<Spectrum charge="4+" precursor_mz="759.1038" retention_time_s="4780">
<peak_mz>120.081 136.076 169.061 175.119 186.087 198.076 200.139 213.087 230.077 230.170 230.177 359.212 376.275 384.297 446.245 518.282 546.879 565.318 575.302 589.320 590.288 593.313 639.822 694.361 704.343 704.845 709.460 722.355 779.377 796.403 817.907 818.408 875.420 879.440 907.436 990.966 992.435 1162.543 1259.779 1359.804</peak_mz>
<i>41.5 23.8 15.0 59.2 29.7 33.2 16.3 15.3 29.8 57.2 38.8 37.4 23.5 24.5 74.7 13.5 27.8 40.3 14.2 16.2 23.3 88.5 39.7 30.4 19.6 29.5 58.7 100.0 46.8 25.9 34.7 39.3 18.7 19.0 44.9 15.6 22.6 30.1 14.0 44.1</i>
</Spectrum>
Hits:
  [+229.1629]-ESFEGQM[+15.9949]TEDNIEVGIC[+57.0215]NEAGFRR - firm
Modifications: a TMT 6/10/11-plex tag on the N-terminus, oxidation on M7 and carbamidomethylation on C17; Chemical formula: C123[13C]4H198N35[15N]O46S2; Precursor mass error: +1.8 ppm; Source protein: Proteasome subunit alpha type-2 (PSMA2, P25787); Species: Homo sapiens; Precursor neutral mass: 3032.386 Da
Interpreted peaks:
120.081,imm. F
175.119,y1
186.087,int. GQ
230.077,int. DN
230.170,tag ion
359.212,b1
446.245,b2
518.282,y4-NH3
565.318,a3
575.302,b3-H2O
589.320,y5-NH3
590.288,y10^2
593.313,b3
639.822,y11^2
694.361,a4
704.343,y12^2
704.845,y12^2 M+1
722.355,b4
779.377,b5
817.907,y14^2
818.408,y14^2 M+1
875.420,y15^2
879.440,a6
907.436,b6
992.435,y8-NH3
1162.543,y10-NH3

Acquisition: The sample derives from Homo sapiens. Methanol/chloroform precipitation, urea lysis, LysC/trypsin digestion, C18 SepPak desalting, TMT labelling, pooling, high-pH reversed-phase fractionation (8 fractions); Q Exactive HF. Experimental condition: run type: fraction series; material: cells; fraction: 2. Cleaved with trypsin. The fragmentation method was HCD, and the measurements were made on Q Exactive HF.